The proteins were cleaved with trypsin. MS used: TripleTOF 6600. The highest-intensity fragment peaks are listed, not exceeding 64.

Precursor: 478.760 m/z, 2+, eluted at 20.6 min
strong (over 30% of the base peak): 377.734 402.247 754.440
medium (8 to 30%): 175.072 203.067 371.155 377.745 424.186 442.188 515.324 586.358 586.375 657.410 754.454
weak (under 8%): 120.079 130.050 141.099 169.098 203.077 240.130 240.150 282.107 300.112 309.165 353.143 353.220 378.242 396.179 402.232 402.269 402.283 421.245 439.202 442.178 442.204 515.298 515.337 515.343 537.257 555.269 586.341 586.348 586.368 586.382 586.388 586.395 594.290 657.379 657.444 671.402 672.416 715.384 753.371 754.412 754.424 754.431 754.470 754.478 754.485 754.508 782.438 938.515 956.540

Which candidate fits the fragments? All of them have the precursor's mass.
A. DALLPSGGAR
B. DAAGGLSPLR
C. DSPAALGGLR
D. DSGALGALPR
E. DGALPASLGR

C fits best.

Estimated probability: 99%
Fragment assignments: {"402.247": "y4", "515.324": "y5", "586.368": "y6", "657.410": "y7", "754.454": "y8", "377.734": "y8^2", "421.245": "y9^2", "203.067": "b2", "371.155": "b4", "442.188": "b5", "555.269": "b6", "282.107": "b3-H2O", "353.143": "b4-H2O", "424.186": "b5-H2O", "537.257": "b6-H2O", "594.290": "b7-H2O", "175.072": "a2", "169.098": "internal-PA", "353.220": "internal-PAAL"}